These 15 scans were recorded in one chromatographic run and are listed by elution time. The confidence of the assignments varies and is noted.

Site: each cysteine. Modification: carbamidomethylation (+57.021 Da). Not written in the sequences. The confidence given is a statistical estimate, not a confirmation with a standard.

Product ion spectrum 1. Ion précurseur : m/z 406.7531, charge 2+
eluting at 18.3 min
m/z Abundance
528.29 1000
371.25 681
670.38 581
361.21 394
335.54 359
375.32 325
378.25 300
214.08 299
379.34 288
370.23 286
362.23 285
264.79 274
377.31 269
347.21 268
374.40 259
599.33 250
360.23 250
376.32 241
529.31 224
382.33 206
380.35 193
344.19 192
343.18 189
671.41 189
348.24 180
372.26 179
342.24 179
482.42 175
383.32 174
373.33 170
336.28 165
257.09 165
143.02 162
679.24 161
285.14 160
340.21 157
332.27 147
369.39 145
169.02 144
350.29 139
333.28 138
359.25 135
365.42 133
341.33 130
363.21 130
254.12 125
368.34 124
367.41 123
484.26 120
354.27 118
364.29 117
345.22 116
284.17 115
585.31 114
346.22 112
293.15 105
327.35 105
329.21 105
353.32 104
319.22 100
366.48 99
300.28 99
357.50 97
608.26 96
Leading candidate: AAAAPVGKK [high]
Ions assigned: 332.27 [y3 +GKK], 528.29 [y5 +PV], 599.33 [y6 +A], 670.38 [y7 +A], 335.54 [y7 2+], 371.25 [y8 2+ +A], 143.02 [b2 +AA], 214.08 [b3 +A], 285.14 [b4 +A], 529.31 [y5 isotope], 671.41 [y7 isotope]

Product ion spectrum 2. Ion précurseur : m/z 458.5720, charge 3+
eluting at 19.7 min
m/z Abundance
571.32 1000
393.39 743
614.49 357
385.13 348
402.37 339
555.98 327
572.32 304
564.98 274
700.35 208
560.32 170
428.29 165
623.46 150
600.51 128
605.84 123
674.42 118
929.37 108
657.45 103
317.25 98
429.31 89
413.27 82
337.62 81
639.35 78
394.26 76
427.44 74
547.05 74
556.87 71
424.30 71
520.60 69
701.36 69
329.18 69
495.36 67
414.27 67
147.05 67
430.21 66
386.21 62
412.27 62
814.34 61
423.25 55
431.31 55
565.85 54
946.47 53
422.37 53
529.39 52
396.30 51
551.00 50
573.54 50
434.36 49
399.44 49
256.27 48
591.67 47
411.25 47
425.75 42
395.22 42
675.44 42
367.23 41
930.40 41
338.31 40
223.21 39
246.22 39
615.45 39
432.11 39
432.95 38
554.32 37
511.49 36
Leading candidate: RVEADENDKAVK [high]
Ions assigned: 147.05 [y1 +K], 246.22 [y2 +V], 317.25 [y3 +A], 223.21 [y4 2+ +K], 560.32 [y5 +D], 674.42 [y6 +N], 337.62 [y6 2+], 402.37 [y7 2+ +E], 495.36 [y9 2+ +AD], 256.27 [b2 +RV], 385.13 [b3 +E], 571.32 [b5 +AD], 700.35 [b6 +E], 814.34 [b7 +N], 929.37 [b8 +D], 529.39 [b9 2+ +K], 564.98 [b10 2+ +A], 614.49 [b11 2+ +V], 657.45 [y6-NH3], 393.39 [y7-H2O 2+], 600.51 [y11-H2O 2+], 367.23 [b3-H2O], 554.32 [b5-NH3], 555.98 [b10-H2O 2+], 428.29 [y4-NH3 or a4], 386.21 [b3 isotope], 572.32 [b5 isotope], 675.44 [y6 isotope], 701.36 [b6 isotope], 930.40 [b8 isotope]

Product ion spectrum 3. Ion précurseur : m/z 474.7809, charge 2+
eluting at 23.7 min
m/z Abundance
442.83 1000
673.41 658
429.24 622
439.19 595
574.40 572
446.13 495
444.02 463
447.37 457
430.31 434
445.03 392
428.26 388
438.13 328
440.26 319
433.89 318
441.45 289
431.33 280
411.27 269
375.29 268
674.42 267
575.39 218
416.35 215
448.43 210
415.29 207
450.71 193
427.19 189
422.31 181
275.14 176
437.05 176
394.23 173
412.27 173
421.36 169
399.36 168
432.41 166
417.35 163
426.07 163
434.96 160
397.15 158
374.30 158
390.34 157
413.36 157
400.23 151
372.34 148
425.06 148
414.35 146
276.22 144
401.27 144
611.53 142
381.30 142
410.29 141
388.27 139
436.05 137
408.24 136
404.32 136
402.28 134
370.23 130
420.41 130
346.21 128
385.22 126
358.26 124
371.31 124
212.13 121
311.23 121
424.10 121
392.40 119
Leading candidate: M[Oxidation]KVTVVAGK [fairly high]
Ions assigned: 275.14 [y3 +AGK], 374.30 [y4 +V], 574.40 [y6 +TV], 673.41 [y7 +V], 276.22 [b2 +M[Oxidation]K], 375.29 [b3 +V], 358.26 [b3-NH3]

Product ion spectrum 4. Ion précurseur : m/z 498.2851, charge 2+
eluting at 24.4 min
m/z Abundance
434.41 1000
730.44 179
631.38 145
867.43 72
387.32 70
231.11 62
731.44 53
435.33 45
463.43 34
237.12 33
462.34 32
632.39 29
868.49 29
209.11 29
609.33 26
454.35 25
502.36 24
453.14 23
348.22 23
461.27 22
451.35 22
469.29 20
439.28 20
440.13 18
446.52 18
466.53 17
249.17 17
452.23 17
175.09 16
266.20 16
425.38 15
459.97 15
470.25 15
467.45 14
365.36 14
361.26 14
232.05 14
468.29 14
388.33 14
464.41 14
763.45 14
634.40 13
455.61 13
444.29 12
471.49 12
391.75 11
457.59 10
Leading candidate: KHVEDIVR [high]
Ions assigned: 387.32 [y3 +IVR], 502.36 [y4 +D], 631.38 [y5 +E], 730.44 [y6 +V], 867.43 [y7 +H], 434.41 [y7 2+], 609.33 [b5], 348.22 [b3-NH3], 388.33 [y3 isotope], 632.39 [y5 isotope], 731.44 [y6 isotope], 868.49 [y7 isotope]

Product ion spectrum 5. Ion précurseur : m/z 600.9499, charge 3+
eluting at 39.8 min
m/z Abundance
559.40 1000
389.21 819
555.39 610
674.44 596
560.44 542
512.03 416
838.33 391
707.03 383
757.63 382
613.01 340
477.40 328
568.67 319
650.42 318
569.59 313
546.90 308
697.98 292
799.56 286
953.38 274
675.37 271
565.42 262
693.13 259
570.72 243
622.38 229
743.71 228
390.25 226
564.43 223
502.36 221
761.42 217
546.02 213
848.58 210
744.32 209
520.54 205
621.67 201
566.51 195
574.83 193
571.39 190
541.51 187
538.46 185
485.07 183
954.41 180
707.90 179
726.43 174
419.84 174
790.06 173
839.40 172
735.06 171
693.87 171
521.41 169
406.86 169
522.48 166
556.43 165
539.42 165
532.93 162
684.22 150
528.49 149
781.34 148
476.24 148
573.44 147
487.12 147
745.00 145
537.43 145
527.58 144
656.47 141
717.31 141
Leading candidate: DAQTAHDVDSSDGLTLR [high]
Ions assigned: 389.21 [y3 +TLR], 502.36 [y4 +L], 559.40 [y5 +G], 674.44 [y6 +D], 761.42 [y7 +S], 487.12 [b5], 838.33 [b8 +HDV], 419.84 [b8 2+], 953.38 [b9 +D], 477.40 [b9 2+], 564.43 [b11 2+ +SS], 621.67 [b12 2+ +D], 650.42 [b13 2+ +G], 707.03 [b14 2+ +L], 757.63 [b15 2+ +T], 555.39 [b11-H2O 2+], 390.25 [y3 isotope], 675.37 [y6 isotope], 839.40 [b8 isotope], 954.41 [b9 isotope]

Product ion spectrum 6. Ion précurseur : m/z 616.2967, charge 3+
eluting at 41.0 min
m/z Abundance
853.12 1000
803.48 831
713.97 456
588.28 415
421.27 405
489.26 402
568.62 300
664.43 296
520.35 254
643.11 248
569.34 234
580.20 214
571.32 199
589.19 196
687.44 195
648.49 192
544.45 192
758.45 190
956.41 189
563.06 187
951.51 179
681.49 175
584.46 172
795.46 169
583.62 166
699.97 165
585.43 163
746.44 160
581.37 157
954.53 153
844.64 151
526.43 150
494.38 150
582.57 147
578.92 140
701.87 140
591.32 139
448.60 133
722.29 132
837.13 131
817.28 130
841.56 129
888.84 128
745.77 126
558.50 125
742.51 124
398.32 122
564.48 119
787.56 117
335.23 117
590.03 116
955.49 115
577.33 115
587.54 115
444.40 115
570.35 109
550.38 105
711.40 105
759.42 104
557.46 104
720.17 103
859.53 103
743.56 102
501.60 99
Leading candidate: AAVDEDHNVTM[Oxidation]QVFVR [high]
Ions assigned: 421.27 [y3 +FVR], 520.35 [y4 +V], 648.49 [y5 +Q], 795.46 [y6 +M[Oxidation]], 681.49 [y11 2+], 803.48 [y13 2+ +DE], 853.12 [y14 2+ +V], 951.51 [b9], 664.43 [b12 2+ +TM[Oxidation]Q], 713.97 [b13 2+ +V], 787.56 [b14 2+ +F], 837.13 [b15 2+ +V], 489.26 [y8-H2O 2+]

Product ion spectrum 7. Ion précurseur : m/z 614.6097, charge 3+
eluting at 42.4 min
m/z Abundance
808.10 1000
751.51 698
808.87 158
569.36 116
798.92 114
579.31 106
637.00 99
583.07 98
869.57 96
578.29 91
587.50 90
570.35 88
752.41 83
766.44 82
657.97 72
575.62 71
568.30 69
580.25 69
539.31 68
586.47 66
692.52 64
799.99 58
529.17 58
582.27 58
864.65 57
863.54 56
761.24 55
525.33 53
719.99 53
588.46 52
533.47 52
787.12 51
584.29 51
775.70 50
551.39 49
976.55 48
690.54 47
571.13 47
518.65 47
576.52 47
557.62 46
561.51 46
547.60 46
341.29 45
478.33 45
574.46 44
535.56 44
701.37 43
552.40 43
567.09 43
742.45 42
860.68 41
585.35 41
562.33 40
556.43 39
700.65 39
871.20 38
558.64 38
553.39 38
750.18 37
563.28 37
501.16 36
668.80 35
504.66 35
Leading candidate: NLLTQFHSM[Oxidation]EM[Oxidation]TSDR [high]
Ions assigned: 478.33 [y4], 637.00 [y10 2+], 751.51 [y12 2+ +TQ], 808.10 [y13 2+ +L], 341.29 [b3 +NLL], 798.92 [y13-H2O 2+]

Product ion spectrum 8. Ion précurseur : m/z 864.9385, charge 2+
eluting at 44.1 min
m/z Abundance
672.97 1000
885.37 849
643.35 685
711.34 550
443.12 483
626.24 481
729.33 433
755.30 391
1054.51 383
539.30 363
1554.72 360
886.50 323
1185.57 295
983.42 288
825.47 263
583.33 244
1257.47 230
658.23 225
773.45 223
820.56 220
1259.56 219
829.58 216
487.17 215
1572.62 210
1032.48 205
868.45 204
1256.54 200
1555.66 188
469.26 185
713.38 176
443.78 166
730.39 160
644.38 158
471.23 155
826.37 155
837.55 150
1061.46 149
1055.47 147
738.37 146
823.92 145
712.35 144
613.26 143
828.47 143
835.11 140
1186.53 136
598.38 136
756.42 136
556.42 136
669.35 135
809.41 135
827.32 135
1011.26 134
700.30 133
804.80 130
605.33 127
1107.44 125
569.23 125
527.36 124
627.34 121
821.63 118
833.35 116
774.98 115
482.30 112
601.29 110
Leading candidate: LAAEAAMADLESPQRR [high]
Ions assigned: 556.42 [y4], 643.35 [y5 +S], 885.37 [y7 +LE], 672.97 [y12 2+], 658.23 [b7], 729.33 [b8 +A], 1554.72 [b15], 539.30 [y4-NH3], 755.30 [y6-NH3], 868.45 [y7-NH3], 983.42 [y8-NH3], 1054.51 [y9-NH3], 1185.57 [y10-NH3], 1256.54 [y11-NH3], 711.34 [b8-H2O], 527.36 [b6 or y9-H2O 2+], 644.38 [y5 isotope], 712.35 [b8-H2O isotope], 730.39 [b8 isotope], 756.42 [y6-NH3 isotope], 886.50 [y7 isotope], 1055.47 [y9-NH3 isotope], 1186.53 [y10-NH3 isotope], 1555.66 [b15 isotope]

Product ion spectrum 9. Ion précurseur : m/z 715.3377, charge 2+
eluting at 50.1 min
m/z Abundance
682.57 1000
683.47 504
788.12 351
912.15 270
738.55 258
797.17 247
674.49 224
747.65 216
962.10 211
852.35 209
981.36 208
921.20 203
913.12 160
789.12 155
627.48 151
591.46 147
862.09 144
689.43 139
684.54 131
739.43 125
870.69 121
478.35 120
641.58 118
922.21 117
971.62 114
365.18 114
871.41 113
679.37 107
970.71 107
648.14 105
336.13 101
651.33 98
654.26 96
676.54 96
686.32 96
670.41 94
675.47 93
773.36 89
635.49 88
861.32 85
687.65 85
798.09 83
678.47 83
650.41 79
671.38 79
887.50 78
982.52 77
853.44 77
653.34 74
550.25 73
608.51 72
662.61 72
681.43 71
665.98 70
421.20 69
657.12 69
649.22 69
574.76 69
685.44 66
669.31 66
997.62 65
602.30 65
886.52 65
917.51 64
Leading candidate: YGDIENM[Oxidation]LLAM[Oxidation]K [fairly high]
Ions assigned: 365.18 [y3 +AM[Oxidation]K], 478.35 [y4 +L], 591.46 [y5 +L], 738.55 [y6 +M[Oxidation]], 852.35 [y7 +N], 981.36 [y8 +E], 336.13 [b3 +YGD], 421.20 [a4], 550.25 [a5], 739.43 [y6 isotope], 853.44 [y7 isotope], 982.52 [y8 isotope]

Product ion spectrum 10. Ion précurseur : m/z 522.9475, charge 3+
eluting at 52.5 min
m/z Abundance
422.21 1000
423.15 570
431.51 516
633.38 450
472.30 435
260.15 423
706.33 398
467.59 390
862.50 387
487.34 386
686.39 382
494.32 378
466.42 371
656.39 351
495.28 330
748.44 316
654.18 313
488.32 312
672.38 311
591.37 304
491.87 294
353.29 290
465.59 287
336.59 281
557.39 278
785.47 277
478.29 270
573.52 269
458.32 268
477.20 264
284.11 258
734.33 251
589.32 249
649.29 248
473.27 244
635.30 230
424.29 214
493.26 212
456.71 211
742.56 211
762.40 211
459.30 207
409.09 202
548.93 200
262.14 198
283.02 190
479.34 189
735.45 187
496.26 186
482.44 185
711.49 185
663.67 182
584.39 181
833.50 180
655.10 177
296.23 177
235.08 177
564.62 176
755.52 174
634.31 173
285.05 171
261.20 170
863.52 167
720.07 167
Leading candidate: HGNLPGENDIFILK [high]
Ions assigned: 260.15 [y2 +LK], 633.38 [y5 +IFI], 748.44 [y6 +D], 862.50 [y7 +N], 573.52 [y10 2+ +PGE], 422.21 [b4], 353.29 [b7 2+ +PGE], 467.59 [b9 2+ +ND], 654.18 [b12 2+ +IFI], 634.31 [y5 isotope], 863.52 [y7 isotope]

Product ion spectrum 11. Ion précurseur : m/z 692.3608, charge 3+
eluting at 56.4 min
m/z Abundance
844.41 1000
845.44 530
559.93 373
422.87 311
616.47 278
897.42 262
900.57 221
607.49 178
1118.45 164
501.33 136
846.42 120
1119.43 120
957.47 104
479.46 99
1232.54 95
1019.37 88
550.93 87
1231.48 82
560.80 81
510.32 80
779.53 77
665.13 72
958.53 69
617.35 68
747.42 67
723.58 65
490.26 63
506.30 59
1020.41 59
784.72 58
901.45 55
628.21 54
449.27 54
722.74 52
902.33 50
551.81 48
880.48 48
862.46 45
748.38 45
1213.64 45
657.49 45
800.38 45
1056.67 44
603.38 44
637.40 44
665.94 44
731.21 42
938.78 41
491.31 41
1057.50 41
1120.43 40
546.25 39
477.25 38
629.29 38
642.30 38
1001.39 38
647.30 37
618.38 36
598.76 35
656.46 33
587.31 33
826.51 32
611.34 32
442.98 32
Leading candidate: VEM[Oxidation]TPDGSSVVLPGSITITR [fairly high]
Ions assigned: 490.26 [y4], 603.38 [y5 +I], 747.42 [y7 +GS], 844.41 [y8 +P], 422.87 [y8 2+], 957.47 [y9 +L], 479.46 [y9 2+], 1056.67 [y10 +V], 477.25 [b4], 1019.37 [b10], 510.32 [b10 2+], 1118.45 [b11 +V], 559.93 [b11 2+], 1231.48 [b12 +L], 616.47 [b12 2+], 900.57 [b18 2+], 826.51 [y8-H2O], 1001.39 [b10-H2O], 501.33 [b10-H2O 2+], 550.93 [b11-H2O 2+], 607.49 [b12-H2O 2+], 845.44 [y8 isotope], 958.53 [y9 isotope], 1020.41 [b10 isotope], 1119.43 [b11 isotope]

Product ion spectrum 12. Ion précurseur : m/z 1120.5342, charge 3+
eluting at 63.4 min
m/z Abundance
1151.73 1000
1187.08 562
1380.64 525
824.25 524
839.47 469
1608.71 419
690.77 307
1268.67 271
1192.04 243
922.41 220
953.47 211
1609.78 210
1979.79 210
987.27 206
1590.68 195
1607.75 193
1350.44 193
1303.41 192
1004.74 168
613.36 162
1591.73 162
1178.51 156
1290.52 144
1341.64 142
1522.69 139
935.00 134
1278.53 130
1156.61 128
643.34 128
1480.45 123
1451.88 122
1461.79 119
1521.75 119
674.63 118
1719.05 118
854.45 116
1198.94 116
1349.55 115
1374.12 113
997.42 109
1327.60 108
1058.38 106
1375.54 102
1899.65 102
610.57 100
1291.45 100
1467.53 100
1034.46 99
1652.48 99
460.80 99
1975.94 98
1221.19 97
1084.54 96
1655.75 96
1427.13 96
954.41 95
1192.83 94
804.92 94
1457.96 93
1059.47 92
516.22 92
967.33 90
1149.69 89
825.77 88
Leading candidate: [Acetyl]-SQQM[Oxidation]QYYAPQQQLQQAPAQMNPEPDLLR [fairly high]
Ions assigned: 516.22 [y4], 613.36 [y5 +P], 839.47 [y7 +PE], 953.47 [y8 +N], 1084.54 [y9 +M], 1380.64 [y12 +PAQ], 690.77 [y12 2+], 854.45 [y15 2+ +QQA], 1151.73 [y20 2+], 1187.08 [y21 2+ +A], 1268.67 [y22 2+ +Y], 1350.44 [y23 2+ +Y], 824.25 [b6], 987.27 [b7 +Y], 1058.38 [b8 +A], 1979.79 [b16], 1374.12 [b23 2+], 1480.45 [b25 2+ +PD], 954.41 [y8 isotope]

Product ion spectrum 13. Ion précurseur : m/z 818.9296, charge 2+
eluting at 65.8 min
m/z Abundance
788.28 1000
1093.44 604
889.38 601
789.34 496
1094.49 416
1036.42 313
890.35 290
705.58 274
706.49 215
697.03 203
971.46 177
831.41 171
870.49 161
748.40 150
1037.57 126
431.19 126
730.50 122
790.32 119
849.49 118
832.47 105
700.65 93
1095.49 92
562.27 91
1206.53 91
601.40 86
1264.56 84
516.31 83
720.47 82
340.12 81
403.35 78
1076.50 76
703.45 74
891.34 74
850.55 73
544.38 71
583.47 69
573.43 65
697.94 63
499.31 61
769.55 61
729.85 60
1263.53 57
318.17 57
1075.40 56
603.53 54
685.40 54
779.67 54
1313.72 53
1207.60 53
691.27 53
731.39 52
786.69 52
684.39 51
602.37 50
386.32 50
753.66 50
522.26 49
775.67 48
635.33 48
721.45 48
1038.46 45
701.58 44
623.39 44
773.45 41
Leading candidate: ILFGLGFTPEMQQR [high]
Ions assigned: 562.27 [y4], 691.27 [y5 +E], 788.28 [y6 +P], 889.38 [y7 +T], 1036.42 [y8 +F], 1093.44 [y9 +G], 1263.53 [y11 +GL], 544.38 [b5], 601.40 [b6 +G], 748.40 [b7 +F], 849.49 [b8 +T], 1076.50 [y9-NH3], 697.03 [y12-H2O 2+], 831.41 [b8-H2O], 403.35 [a4], 516.31 [a5], 573.43 [a6], 431.19 [y3 or b4], 1206.53 [y10 or b11], 789.34 [y6 isotope], 832.47 [b8-H2O isotope], 850.55 [b8 isotope], 890.35 [y7 isotope], 1037.57 [y8 isotope], 1094.49 [y9 isotope]

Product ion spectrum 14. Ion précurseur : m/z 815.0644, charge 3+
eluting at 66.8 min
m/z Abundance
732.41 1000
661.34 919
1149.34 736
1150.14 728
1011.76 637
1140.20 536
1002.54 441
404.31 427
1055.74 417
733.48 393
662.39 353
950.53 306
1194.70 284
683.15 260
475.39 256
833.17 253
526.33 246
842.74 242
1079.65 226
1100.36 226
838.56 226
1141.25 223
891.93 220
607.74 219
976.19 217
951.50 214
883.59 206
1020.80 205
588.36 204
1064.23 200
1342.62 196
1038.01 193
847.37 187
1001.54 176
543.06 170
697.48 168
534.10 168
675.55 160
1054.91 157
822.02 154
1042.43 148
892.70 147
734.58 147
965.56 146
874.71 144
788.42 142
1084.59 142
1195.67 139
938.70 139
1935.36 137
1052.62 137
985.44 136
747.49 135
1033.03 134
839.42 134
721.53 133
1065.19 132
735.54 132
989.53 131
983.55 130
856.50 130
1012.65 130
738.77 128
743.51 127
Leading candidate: ELDKNGTGSVTFDEFAAWASAVK [low]; alternatively EIDKNGTGSVTFDEFAAWASAVK [low]
Ions assigned for the first candidate: 404.31 [y4], 475.39 [y5 +A], 661.34 [y6 +W], 732.41 [y7 +A], 950.53 [y9 +FA], 1079.65 [y10 +E], 1194.70 [y11 +D], 1001.54 [b10], 683.15 [b13 2+ +TFD], 747.49 [b14 2+ +E], 856.50 [b16 2+ +FA], 891.93 [b17 2+ +A], 985.44 [b18 2+ +W], 1020.80 [b19 2+ +A], 1064.23 [b20 2+ +S], 1149.34 [b22 2+ +AV], 983.55 [b10-H2O], 1084.59 [b11-H2O], 543.06 [b11-H2O 2+], 976.19 [b18-H2O 2+], 1011.76 [b19-H2O 2+], 1140.20 [b22-H2O 2+], 662.39 [y6 isotope], 733.48 [y7 isotope], 951.50 [y9 isotope], 1195.67 [y11 isotope]

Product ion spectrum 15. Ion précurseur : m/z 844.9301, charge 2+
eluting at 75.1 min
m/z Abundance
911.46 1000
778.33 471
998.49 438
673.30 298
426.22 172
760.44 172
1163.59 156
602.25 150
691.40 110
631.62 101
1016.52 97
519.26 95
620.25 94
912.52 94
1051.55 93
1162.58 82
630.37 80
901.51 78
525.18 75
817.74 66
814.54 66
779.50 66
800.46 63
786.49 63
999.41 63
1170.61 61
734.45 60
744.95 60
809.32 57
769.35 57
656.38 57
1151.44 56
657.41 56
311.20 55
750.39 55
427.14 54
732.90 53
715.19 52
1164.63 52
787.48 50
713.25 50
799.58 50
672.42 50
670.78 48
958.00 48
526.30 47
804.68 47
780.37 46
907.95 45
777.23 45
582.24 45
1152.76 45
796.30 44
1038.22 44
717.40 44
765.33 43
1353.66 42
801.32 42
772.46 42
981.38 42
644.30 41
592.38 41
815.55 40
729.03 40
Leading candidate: [Gln->pyro-Glu]-QLFFTASPPSPLESGK [high]
Ions assigned: 630.37 [y6], 717.40 [y7 +S], 814.54 [y8 +P], 911.46 [y9 +P], 998.49 [y10 +S], 1170.61 [y12 +TA], 732.90 [y14 2+ +FF], 519.26 [b4], 620.25 [b5 +T], 691.40 [b6 +A], 778.33 [b7 +S], 1051.55 [y11-H2O], 602.25 [b5-H2O], 673.30 [b6-H2O], 760.44 [b7-H2O], 592.38 [a5], 750.39 [a7], 779.50 [b7 isotope], 815.55 [y8 isotope], 912.52 [y9 isotope], 999.41 [y10 isotope]

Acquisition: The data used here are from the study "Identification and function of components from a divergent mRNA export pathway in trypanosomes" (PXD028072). The sample under study is from Trypanosoma cruzi Dm28c. Conditions of this sample: strain: Dm28c; genotype: wild type. The digest was prepared with trypsin. MS used: LTQ Orbitrap XL ETD. Fragment m/z values are accurate only to about 0.5.